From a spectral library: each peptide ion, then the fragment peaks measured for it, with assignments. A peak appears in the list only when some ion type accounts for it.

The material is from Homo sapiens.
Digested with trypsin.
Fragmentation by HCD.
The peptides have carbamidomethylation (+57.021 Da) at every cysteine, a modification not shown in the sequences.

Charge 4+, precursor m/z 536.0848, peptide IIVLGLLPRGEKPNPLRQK
185.165 = 50 (int. IV-CO)
199.181 = 92 (a2)
213.160 = 26 (int. IV)
227.176 = 49 (b2)
270.181 = 8 (int. VLG)
284.196 = 3 (int. LGL)
321.207 = 4 (y5^2)
326.245 = 8 (b3)
383.264 = 3 (int. IVLG)
426.756 = 18 (y7^2)
568.341 = 32 (y15^3)
606.036 = 69 (y16^3)
639.059 = 100 (y17^3)
641.409 = 12 (y5)
676.754 = 17 (y18^3)
701.901 = 4 (y12-NH3^2)
710.412 = 12 (y12^2)
766.958 = 13 (y13^2)
823.498 = 8 (y14^2)
843.494 = 6 (y15-NH3^2)
843.994 = 8 (y15-NH3^2 isotope)
852.008 = 78 (y15^2)
908.551 = 43 (y16^2)
958.086 = 5 (y17^2)
Probability correct: 0.99